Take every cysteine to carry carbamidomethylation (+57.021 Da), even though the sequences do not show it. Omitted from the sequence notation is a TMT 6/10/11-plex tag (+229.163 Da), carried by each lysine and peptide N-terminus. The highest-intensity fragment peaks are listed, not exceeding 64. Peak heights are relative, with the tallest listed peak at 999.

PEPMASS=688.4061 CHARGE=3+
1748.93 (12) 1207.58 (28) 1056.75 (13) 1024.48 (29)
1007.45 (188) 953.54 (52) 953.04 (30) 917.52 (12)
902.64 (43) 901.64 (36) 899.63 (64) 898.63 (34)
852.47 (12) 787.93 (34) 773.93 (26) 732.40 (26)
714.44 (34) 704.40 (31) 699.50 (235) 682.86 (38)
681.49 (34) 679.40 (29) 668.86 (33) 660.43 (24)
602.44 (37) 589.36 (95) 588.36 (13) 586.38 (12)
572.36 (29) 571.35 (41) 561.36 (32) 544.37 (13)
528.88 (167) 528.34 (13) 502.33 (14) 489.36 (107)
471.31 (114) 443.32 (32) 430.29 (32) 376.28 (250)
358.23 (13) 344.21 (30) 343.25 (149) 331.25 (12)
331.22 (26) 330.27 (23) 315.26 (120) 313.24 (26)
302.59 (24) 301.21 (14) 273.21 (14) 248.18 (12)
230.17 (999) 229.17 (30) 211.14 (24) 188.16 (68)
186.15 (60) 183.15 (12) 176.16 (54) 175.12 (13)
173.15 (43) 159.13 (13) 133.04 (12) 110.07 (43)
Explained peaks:
ion	m/z
y1	376.28
y2	489.36
y3	602.44
y4	699.50
y5	1056.75
y5^2+	528.88
b1	343.25
b2	471.31
b3	572.36
b4	732.40
b6	1007.45
b7^2+	682.86
b9^2+	787.93
y4-H2O	681.49
y10-NH3^2+	852.47
a1	315.26
a2	443.32
a3	544.37
a4	704.40
immonium C(cam)	133.04
tag ion	230.17
Possible identities:
* LQTCCDKPLLK, probability 0.99
Chemical formula: C82[13C]12H162N19[15N]3O24S2
Calculated monoisotopic mass: 2062.1887 Da
Precursor error: +3.7 ppm
Intensity explained: 67%
Bond coverage: 9 of 10
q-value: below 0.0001
Source protein: Albumin (Alb, P07724)
Residues: 299-309
Order not shown by the fragments: C5-D6

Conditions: Sample source (organism): Mus musculus. Conditions of this sample: material: skeletal muscle. The enzyme used for digestion was trypsin. Source instrument: Q Exactive HF.